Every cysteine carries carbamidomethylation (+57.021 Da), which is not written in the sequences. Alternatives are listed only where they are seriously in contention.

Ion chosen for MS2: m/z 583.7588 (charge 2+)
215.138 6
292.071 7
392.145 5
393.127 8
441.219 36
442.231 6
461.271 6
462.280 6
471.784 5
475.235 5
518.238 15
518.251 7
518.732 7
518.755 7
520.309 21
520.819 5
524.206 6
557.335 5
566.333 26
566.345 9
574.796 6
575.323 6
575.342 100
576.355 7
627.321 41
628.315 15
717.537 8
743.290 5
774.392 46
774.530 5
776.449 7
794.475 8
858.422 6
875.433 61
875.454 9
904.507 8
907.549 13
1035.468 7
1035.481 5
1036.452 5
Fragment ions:
441.219: y3 +HER
627.321: y5 +SV
774.392: y6 +F
875.433: y7 +T
1035.468: y8 +C
518.238: y8²⁺
393.127: b3 +MCT
Suggested sequence: MCTFSVHER
How sure: 99%
Lower-ranked matches: none in contention
Theoretical neutral mass: 1165.5008 Da | Protein: Ribonuclease PH (NEF87_002550, A0ABY6HS78) | Location: 86-94 | Protein's organism: Candidatus Lokiarchaeum | Neutral mass: 1165.503 Da

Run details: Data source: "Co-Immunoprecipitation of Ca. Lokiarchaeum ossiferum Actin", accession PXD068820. Derived from Candidatus Lokiarchaeum ossiferum. Experimental condition: material: formaldehyde-crosslinked cell lysate; treatment: anti-Lokiactin antibody pull-down; extract: immunoprecipitation, on-bead digest. Protease used: trypsin. The mass spectrometer used for acquisition was timsTOF HT.